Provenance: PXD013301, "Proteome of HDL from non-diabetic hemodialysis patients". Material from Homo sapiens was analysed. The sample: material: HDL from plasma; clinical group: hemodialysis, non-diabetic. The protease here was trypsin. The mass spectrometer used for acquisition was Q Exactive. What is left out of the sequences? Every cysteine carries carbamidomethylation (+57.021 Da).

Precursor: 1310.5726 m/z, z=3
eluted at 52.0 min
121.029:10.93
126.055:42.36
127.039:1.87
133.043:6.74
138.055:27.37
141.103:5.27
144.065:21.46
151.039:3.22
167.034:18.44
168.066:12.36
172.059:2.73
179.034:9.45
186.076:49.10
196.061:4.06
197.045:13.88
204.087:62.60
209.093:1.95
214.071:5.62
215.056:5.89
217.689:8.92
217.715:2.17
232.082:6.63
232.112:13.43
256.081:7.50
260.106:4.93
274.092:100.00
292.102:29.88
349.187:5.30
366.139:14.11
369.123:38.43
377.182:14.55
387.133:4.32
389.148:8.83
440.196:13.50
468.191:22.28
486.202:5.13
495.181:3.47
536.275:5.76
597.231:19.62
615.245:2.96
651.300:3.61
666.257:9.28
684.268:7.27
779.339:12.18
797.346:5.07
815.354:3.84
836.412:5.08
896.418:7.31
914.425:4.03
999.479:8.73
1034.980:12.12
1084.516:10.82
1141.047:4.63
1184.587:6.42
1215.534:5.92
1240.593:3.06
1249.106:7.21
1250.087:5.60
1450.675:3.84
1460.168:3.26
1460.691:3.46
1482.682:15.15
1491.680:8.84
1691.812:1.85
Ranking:
1. EPCVESLVSQYFQTVTDYGKDLM[+15.9949]EK with O-linked sugar of composition HexNAc1Hex1NeuAc2 (+947.323 Da) (unlocalised) (prob. 90%)
Identified fragments:
y(4)	536.275
y(5)	651.300
y(7)	836.412
y(8)	999.479
y(10)	1215.534
y(17)^2+	1034.980
y(18)^2+	1084.516
y(19)^2+	1141.047
y(20)^2+	1184.587
y(21)^2+	1249.106
b(3)	387.133
b(4)	486.202
b(5)	615.245
b(7)	815.354
b(8)	914.425
y(21)-NH3^2+	1240.593
b(2)-H2O	209.093
b(3)-H2O	369.123
b(4)-H2O	468.191
b(5)-H2O	597.231
b(6)-H2O	684.268
b(7)-H2O	797.346
b(8)-H2O	896.418
oxonium HexNAc fragment	138.055
oxonium HexNAc fragment	144.065
oxonium HexNAc-2H2O	168.066
oxonium HexNAc-H2O	186.076
oxonium HexNAc	204.087
oxonium NeuAc-H2O	274.092
oxonium NeuAc	292.102
oxonium HexHexNAc	366.139
Y0^2+	1491.680
internal CV-CO	232.112
internal CV	260.106
internal YGK	349.187
internal FQT	377.182
internal CVE	389.148
imm(C(cam))	133.043